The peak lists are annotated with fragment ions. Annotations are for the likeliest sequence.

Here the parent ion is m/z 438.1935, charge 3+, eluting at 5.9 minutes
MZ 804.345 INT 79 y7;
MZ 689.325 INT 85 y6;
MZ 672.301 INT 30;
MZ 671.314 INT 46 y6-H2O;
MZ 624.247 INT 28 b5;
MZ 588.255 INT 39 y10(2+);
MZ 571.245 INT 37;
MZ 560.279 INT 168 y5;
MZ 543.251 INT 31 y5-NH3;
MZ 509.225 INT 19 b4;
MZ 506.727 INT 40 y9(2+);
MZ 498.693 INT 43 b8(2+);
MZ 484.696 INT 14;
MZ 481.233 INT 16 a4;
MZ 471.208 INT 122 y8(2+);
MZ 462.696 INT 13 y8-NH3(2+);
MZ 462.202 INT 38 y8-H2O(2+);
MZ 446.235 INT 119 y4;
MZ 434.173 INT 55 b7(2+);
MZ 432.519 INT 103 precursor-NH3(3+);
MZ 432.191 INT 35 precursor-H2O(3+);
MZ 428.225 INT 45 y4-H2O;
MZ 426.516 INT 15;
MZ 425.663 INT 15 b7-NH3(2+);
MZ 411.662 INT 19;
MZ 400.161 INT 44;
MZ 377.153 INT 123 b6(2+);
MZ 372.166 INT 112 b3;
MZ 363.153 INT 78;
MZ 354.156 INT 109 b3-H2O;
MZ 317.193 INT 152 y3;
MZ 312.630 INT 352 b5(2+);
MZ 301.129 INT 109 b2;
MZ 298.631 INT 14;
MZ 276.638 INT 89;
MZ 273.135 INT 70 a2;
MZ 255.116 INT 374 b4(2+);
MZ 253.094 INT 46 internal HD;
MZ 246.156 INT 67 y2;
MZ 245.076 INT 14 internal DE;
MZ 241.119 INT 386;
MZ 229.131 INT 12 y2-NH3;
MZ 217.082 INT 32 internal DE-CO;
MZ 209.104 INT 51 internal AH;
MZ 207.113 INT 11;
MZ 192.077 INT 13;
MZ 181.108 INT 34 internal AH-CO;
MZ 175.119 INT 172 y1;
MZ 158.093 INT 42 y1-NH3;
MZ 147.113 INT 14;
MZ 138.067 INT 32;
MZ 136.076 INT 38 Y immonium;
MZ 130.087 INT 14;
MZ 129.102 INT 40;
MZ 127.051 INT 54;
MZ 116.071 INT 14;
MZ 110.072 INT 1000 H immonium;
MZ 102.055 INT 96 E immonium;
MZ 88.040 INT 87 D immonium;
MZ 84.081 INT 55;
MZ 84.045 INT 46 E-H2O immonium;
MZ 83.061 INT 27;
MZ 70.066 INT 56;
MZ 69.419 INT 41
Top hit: HYAHDENEAAR
Chance of being right: 0.99
Alternatives: none in contention
Modified residues: none
Calculated mass: 1311.5592 Da
Explained intensity: 80%
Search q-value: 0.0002
Measured neutral mass: 1311.559 Da
Order not shown by the fragments: none

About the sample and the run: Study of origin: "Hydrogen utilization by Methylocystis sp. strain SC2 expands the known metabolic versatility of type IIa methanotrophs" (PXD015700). Source organism: Methylocystis hydrogenophila. Sample conditions: strain: SC2; material: cells. Protein cleavage by trypsin. The mass spectrometer was Q Exactive.